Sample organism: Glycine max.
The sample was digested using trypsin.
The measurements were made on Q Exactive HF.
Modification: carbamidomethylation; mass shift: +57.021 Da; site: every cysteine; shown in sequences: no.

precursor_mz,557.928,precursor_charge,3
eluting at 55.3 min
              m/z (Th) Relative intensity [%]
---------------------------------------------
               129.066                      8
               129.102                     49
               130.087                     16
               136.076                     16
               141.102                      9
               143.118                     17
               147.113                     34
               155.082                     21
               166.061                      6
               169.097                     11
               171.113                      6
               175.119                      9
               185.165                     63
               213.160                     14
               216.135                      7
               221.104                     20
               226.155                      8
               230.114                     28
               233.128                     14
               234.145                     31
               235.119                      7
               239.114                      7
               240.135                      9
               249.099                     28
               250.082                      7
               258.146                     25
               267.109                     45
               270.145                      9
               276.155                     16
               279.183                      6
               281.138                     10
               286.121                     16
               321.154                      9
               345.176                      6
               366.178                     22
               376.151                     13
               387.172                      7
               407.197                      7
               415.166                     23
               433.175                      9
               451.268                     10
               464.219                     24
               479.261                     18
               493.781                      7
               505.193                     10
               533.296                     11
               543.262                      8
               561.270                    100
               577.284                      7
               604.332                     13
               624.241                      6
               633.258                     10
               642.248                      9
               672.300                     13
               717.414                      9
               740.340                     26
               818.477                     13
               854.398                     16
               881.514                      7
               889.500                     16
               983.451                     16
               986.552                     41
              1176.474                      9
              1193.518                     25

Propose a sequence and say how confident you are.
LVEHPYDEQPGMEK - 0.99

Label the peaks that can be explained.
y1-18 (129.102) | y1-17 (130.087) | imm(Y) (136.076) | y1 (147.113) | internal-PG (155.082) | a2 (185.165) | b2 (213.160) | internal-HP (235.119) | internal-EH-28 (239.114) | b4^2 (240.135) | internal-EH-18 (249.099) | y2-18 (258.146) | internal-EH (267.109) | y2 (276.155) | y5^2 (281.138) | internal-PGM (286.121) | internal-VEH (366.178) | internal-PYD (376.151) | y3 (407.197) | internal-PGME (415.166) | a4 (451.268) | y4 (464.219) | b4 (479.261) | internal-PYDE (505.193) | y5-18 (543.262) | y5 (561.270) | y6-17 (672.300) | b7 (854.398) | b8 (983.451) | y10 (1193.518)
Looks chimeric with: KPATLAGLESK, 2+, precursor 557.83. Ions: b2 (226.155) | y2 (234.145) | y5 (533.296) | y6 (604.332) | y7 (717.414) | b9 (881.514) | y9 (889.500) | y10 (986.552)